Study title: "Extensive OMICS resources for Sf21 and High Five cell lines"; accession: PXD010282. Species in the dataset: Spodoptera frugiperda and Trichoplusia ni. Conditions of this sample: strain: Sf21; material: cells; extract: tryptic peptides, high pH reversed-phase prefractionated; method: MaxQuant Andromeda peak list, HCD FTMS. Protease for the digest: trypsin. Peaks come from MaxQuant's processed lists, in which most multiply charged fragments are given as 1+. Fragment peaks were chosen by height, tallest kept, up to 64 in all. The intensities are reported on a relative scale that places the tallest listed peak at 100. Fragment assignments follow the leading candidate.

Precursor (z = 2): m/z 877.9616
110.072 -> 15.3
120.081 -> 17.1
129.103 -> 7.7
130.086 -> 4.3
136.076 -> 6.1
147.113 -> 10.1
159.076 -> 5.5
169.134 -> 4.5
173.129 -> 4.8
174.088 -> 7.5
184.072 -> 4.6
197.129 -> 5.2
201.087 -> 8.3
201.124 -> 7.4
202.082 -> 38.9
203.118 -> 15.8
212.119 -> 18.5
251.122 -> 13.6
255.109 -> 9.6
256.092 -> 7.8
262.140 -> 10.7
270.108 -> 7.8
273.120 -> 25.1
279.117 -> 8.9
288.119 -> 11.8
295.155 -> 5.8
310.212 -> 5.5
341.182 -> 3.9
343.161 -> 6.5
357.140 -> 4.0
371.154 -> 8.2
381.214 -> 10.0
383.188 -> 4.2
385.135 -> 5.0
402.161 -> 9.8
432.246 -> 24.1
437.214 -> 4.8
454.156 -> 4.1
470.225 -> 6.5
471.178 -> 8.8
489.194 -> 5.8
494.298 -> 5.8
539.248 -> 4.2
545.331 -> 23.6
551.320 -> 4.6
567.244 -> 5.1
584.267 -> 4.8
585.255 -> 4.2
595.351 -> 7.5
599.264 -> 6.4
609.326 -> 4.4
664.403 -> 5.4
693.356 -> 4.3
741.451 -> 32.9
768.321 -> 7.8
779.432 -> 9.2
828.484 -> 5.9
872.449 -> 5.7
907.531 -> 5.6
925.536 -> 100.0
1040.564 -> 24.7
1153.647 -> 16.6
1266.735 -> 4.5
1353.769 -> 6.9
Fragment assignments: y1 +K (147.113), y2 +D (262.140), y4 +GL (432.246), y5 +L (545.331), y7 +PV (741.451), y8 +S (828.484), y9 +P (925.536), y10 +D (1040.564), y11 +L (1153.647), y12 +L (1266.735), y13 +S (1353.769), b2 +NS (202.082), b3 +A (273.120), b4 +E (402.161), b5 +S (489.194), y1-H2O (129.103), y1-NH3 (130.086), y9-H2O (907.531), b2-H2O (184.072), b3-H2O (255.109), b3-NH3 (256.092), b4-NH3 (385.135), b6-H2O (584.267), b6-NH3 (585.255), a2 (174.088), internal SA (159.076), internal PV-CO (169.134), internal SL-CO (173.129), internal PV (197.129), internal AE (201.087), internal SL (201.124), internal SAE-H2O (270.108), internal SAE (288.119), internal PVL (310.212), internal PSPV (381.214), internal PSPVL (494.298), internal PSPVLG (551.320)
Top hit: NSAESLLDPSPVLGLDK
Certainty: firm
Calculated mass: 1753.9098 Da
Share of listed intensity explained: 69%
Bonds covered: 13 of 16
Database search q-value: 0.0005
Order not fixed by the main ion series: N1-S2, P11-V12, G14-L15